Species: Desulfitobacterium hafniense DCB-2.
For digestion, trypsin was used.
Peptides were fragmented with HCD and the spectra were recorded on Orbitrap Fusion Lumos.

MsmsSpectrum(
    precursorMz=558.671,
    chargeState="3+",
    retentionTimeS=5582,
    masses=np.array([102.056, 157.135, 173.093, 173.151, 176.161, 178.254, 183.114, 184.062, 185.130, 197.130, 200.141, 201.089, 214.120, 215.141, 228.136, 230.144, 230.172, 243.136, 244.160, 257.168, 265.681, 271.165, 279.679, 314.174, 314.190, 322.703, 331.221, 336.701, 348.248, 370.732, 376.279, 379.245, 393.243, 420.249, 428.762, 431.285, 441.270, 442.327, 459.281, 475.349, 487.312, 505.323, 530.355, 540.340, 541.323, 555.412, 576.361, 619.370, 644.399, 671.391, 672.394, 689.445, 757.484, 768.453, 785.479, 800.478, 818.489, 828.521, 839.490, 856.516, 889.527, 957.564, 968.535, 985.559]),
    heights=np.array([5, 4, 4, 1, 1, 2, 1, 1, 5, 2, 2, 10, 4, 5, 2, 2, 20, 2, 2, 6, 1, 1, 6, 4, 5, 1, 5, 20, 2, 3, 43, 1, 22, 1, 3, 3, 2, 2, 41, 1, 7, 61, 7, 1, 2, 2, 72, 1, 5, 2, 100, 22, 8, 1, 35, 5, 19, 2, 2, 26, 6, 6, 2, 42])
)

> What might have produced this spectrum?
* [+229.1629]-TQVNLAELAEK[+229.1629] | almost certain

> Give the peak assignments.
y1+ = 376.279, y2+ = 505.323, y3+ = 576.361, y4+ = 689.445, y5+ = 818.489, y6+ = 889.527, b1+ = 331.221, b2+ = 459.281, b4+ = 672.394, b5+ = 785.479, b6+ = 856.516, b7+ = 985.559, y2-H2O+ = 487.312, y2-H2O++ = 244.160, y3-H2O++ = 279.679, y5-H2O+ = 800.478, b2-H2O+ = 441.270, b3-H2O+ = 540.340, b3-NH3+ = 541.323, b5-NH3+ = 768.453, b6-NH3+ = 839.490, b7-NH3+ = 968.535, a2+ = 431.285, a3+ = 530.355, a4+ = 644.399, a5+ = 757.484, a6+ = 828.521, a7+ = 957.564, internal-LA-CO = 157.135, internal-AE-CO = 173.093, internal-LA = 185.130, internal-QV-CO = 200.141, internal-AE = 201.089, internal-VN = 214.120, internal-EL-CO = 215.141, internal-QV = 228.136, internal-EL = 243.136, internal-LAE = 314.174, imm E = 102.056, intact tag = 230.172